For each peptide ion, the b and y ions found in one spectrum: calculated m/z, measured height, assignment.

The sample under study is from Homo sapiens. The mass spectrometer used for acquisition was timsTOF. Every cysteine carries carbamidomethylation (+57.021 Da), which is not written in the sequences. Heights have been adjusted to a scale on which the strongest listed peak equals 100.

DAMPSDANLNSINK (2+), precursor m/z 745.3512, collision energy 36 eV
-----
318.112  17 "b(3)"
374.240  17 "y(3)"
415.165  9 "b(4)"
461.272  26 "y(4)"
575.315  29 "y(5)"
617.224  10 "b(6)"
688.261  20 "b(7)"
688.399  13 "y(6)"
802.304  10 "b(8)"
802.442  15 "y(7)"
873.479  15 "y(8)"
915.388  17 "b(9)"
988.506  100 "y(9)"
1029.431  18 "b(10)"
1075.538  12 "y(10)"
1172.591  92 "y(11)"
1303.631  9 "y(12)"
1343.590  9 "b(13)"
1374.668  11 "y(13)"
-----

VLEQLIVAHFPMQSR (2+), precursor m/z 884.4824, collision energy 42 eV
-----
262.151  18 "y(2)"
342.202  17 "b(3)"
390.210  21 "y(3)"
470.261  36 "b(4)"
583.345  24 "b(5)"
618.303  100 "y(5)"
696.429  10 "b(6)"
765.371  50 "y(6)"
795.497  7 "b(7)"
866.535  21 "b(8)"
902.430  13 "y(7)"
973.467  23 "y(8)"
1003.594  36 "b(9)"
1072.536  25 "y(9)"
1150.662  20 "b(10)"
1185.620  10 "y(10)"
1298.704  11 "y(11)"
-----

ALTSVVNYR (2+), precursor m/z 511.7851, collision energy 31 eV
-----
338.182  31 "y(2)"
452.225  38 "y(3)"
551.294  98 "y(4)"
650.362  33 "y(5)"
737.394  84 "y(6)"
838.442  100 "y(7)"
848.451  16 "b(8)"
951.526  17 "y(8)"
-----

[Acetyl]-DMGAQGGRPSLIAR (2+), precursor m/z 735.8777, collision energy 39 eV
-----
289.085  49 "b(2)"
346.107  100 "b(3)"
417.144  91 "b(4)"
545.202  89 "b(5)"
602.224  19 "b(6)"
926.553  22 "y(9)"
999.431  15 "b(10)"
1054.612  6 "y(10)"
1125.649  12 "y(11)"
1182.670  13 "y(12)"
-----

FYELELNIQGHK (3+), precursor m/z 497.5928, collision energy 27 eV
-----
284.172  29 "y(2)"
311.139  40 "b(2)"
341.193  17 "y(3)"
348.693  90 "y(6)^2"
440.182  66 "b(3)"
469.252  39 "y(4)"
469.756  59 "y(8)^2"
582.336  18 "y(5)"
590.820  100 "y(10)^2"
672.351  35 "y(11)^2"
682.308  22 "b(5)"
696.379  31 "y(6)"
809.463  18 "y(7)"
938.505  32 "y(8)"
1051.589  26 "y(9)"
-----

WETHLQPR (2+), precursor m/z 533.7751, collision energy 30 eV
-----
272.172  34 "y(2)"
400.230  37 "y(3)"
417.177  23 "b(3)"
513.314  100 "y(4)"
554.236  18 "b(4)"
650.373  48 "y(5)"
667.320  64 "b(5)"
751.421  48 "y(6)"
795.378  49 "b(6)"
880.464  27 "y(7)"
-----

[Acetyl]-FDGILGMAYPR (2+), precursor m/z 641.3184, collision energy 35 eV
-----
305.113  24 "b(2)"
362.135  55 "b(3)"
435.235  52 "y(3)"
475.219  25 "b(4)"
506.272  35 "y(4)"
588.303  32 "b(5)"
637.313  44 "y(5)"
694.334  49 "y(6)"
776.365  13 "b(7)"
807.418  100 "y(7)"
920.502  23 "y(8)"
977.524  33 "y(9)"
1092.551  32 "y(10)"
-----

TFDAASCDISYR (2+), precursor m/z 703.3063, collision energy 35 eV
-----
364.150  100 "b(3)"
425.214  56 "y(3)"
435.187  60 "b(4)"
506.225  71 "b(5)"
538.298  29 "y(4)"
653.325  30 "y(5)"
813.356  35 "y(6)"
868.314  88 "b(8)"
900.388  52 "y(7)"
971.425  41 "y(8)"
1042.462  53 "y(9)"
1157.489  67 "y(10)"
-----

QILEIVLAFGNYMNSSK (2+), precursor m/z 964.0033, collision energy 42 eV
-----
355.234  97 "b(3)"
484.277  100 "b(4)"
597.361  82 "b(5)"
696.429  85 "b(6)"
809.513  89 "b(7)"
843.367  44 "y(7)"
880.550  44 "b(8)"
900.388  33 "y(8)"
1047.456  79 "y(9)"
1118.494  42 "y(10)"
1231.578  31 "y(11)"
1330.646  26 "y(12)"
-----

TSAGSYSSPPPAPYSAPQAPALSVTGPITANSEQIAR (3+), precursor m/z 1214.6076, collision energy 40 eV
-----
359.240  98 "y(3)"
487.299  67 "y(4)"
600.323  96 "y(11)^2"
679.357  74 "y(13)^2"
728.891  28 "y(14)^2"
741.305  62 "b(8)"
948.513  74 "y(19)^2"
989.501  58 "y(9)"
1061.069  55 "y(21)^2"
1103.500  46 "b(12)"
1140.103  62 "y(23)^2"
1199.638  51 "y(11)"
1221.635  73 "y(24)^2"
1256.659  50 "y(12)"
1357.707  78 "y(13)"
1402.733  62 "y(28)^2"
1450.649  38 "b(15)"
1451.259  100 "y(29)^2"
1521.686  40 "b(16)"
-----

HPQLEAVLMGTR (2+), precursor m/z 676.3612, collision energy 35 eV
-----
235.119  90 "b(2)"
333.188  56 "y(3)"
464.229  58 "y(4)"
577.313  80 "y(5)"
605.304  54 "b(5)"
676.341  88 "b(6)"
676.381  62 "y(6)"
747.418  35 "y(7)"
775.410  98 "b(7)"
876.461  94 "y(8)"
888.494  36 "b(8)"
989.545  100 "y(9)"
1019.534  43 "b(9)"
1117.603  31 "y(10)"
1214.656  30 "y(11)"
-----

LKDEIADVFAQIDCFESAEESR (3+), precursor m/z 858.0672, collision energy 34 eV
-----
391.194  49 "y(3)"
486.256  58 "b(4)"
520.236  57 "y(4)"
551.793  85 "b(10)^2"
557.727  43 "y(9)^2"
591.273  58 "y(5)"
599.340  45 "b(5)"
615.241  55 "y(10)^2"
615.822  54 "b(11)^2"
670.377  71 "b(6)"
671.783  71 "y(11)^2"
672.364  49 "b(12)^2"
678.305  59 "y(6)"
729.877  79 "b(13)^2"
735.812  100 "y(12)^2"
785.404  32 "b(7)"
807.348  88 "y(7)"
809.893  29 "b(14)^2"
844.865  43 "y(14)^2"
884.472  22 "b(8)"
894.399  44 "y(15)^2"
947.948  46 "b(16)^2"
954.416  50 "y(8)"
1026.983  54 "b(18)^2"
1031.541  36 "b(9)"
1091.504  55 "b(19)^2"
1102.578  53 "b(10)"
1114.447  38 "y(9)"
1156.025  32 "b(20)^2"
1229.474  26 "y(10)"
1230.636  26 "b(11)"
1342.558  31 "y(11)"
1470.617  58 "y(12)"
-----

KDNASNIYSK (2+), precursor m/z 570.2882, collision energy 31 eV
-----
397.208  69 "y(3)"
429.209  63 "b(4)"
624.335  63 "y(5)"
630.284  100 "b(6)"
711.367  45 "y(6)"
743.368  58 "b(7)"
782.404  73 "y(7)"
896.447  69 "y(8)"
906.432  78 "b(8)"
993.464  33 "b(9)"
1011.474  75 "y(9)"
-----